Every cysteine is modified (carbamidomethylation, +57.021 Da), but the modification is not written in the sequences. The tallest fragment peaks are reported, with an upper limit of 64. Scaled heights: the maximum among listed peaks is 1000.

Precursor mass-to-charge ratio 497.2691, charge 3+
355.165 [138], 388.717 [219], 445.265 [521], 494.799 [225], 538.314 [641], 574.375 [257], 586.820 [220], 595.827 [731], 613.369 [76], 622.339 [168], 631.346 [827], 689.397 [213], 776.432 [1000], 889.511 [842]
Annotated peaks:
* 388.72 = y7++
* 445.27 = y8++
* 494.80 = y9++
* 538.31 = y10++
* 574.38 = y5
* 586.82 = y11-H2O++
* 595.83 = y11++
* 622.34 = y12-H2O++
* 631.35 = y12++
* 689.40 = y6
* 776.43 = y7
* 889.51 = y8
Putative IDs: {"EVADSVLSDKSALR": "99%"}
Modifications: none
Theoretical neutral mass: 1488.7784 Da
Precursor mass error: +4.7 ppm
Explained intensity: 96%
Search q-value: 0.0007
Observed mass: 1488.785 Da

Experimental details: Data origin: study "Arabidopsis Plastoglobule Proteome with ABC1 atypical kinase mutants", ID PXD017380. The analysed material came from Arabidopsis thaliana. For digestion, trypsin was used. For these measurements the instrument was Q Exactive.